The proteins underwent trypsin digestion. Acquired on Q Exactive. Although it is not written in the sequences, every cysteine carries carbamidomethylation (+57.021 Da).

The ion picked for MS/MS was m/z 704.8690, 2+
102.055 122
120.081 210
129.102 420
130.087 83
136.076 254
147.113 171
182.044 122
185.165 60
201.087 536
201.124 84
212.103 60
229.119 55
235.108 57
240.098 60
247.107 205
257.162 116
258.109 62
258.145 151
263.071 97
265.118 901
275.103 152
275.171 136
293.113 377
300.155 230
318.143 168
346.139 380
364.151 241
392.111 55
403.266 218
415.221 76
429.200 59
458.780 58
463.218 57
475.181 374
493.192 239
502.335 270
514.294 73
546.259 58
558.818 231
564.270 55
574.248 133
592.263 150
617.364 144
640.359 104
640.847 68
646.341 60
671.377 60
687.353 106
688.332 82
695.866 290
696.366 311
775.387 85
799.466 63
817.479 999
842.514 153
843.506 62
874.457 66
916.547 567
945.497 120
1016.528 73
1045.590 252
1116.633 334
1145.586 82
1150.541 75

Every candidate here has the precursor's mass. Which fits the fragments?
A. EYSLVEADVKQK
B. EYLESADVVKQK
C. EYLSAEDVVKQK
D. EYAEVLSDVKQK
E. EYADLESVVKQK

D, peptide EYAEVLSDVKQK. Matched b and y ions by option: 9 for A, 8 for B, 9 for C, 15 for D and 12 for E.

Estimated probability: 99%
Matched peaks: 147.113 (y1), 275.171 (y2), 403.266 (y3), 502.335 (y4), 617.364 (y5), 817.479 (y7), 916.547 (y8), 458.780 (y8^2+), 1045.590 (y9), 1116.633 (y10), 558.818 (y10^2+), 293.113 (b2), 364.151 (b3), 493.192 (b4), 592.263 (b5), 129.102 (y1-18), 130.087 (y1-17), 257.162 (y2-18), 258.145 (y2-17), 799.466 (y7-18), 514.294 (y9-18^2+), 275.103 (b2-18), 346.139 (b3-18), 475.181 (b4-18), 574.248 (b5-18), 102.055 (a1), 265.118 (a2), 564.270 (a5), 695.866 (p-18^2+), 696.366 (p-17^2+), 201.087 (internal AE), 201.124 (internal LS), 229.119 (internal EV), 235.108 (internal YA), 300.155 (internal AEV), 415.221 (internal VLSD), 463.218 (internal YAEV), 136.076 (immonium Y)